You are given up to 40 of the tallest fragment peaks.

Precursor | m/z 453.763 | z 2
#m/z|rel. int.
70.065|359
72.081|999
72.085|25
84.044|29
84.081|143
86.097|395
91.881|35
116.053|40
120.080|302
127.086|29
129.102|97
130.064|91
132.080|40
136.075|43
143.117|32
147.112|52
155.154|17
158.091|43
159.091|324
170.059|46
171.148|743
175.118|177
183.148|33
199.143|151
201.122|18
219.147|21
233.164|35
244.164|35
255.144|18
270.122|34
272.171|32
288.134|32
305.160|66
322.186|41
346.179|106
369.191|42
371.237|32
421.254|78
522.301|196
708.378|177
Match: VVWTVFR, probability 0.99
Modifications: none; Molecular formula: C45H67N11O9; Monoisotopic mass: 905.5123 Da; Intensity explained: 67%; Bond coverage: 5 of 6; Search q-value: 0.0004; Protein: Carbonic anhydrase 4 (CA4, P22748); Location: 233-239; Species: Homo sapiens; Stretches of unproven order: none
Peak annotations: 72.081 -> Imm-V, 120.080 -> Imm-F, 158.091 -> y1-NH3, 159.091 -> Imm-W, 171.148 -> a2, 175.118 -> y1, 199.143 -> b2, 201.122 -> int TV, 270.122 -> int WT-H2O, 288.134 -> int WT, 305.160 -> y2-NH3, 322.186 -> y2, 346.179 -> y5-NH3 2+, 421.254 -> y3, 522.301 -> y4, 708.378 -> y5

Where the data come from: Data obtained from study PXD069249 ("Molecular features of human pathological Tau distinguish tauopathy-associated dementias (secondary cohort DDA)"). Species of origin: Homo sapiens. Recorded for this sample: material: brain tissue, Brodmann area 39; extract: sarkosyl-insoluble fraction; clinical group: progressive supranuclear palsy. The digest was prepared with trypsin. MS instrument: Q Exactive HF | fragmentation: HCD.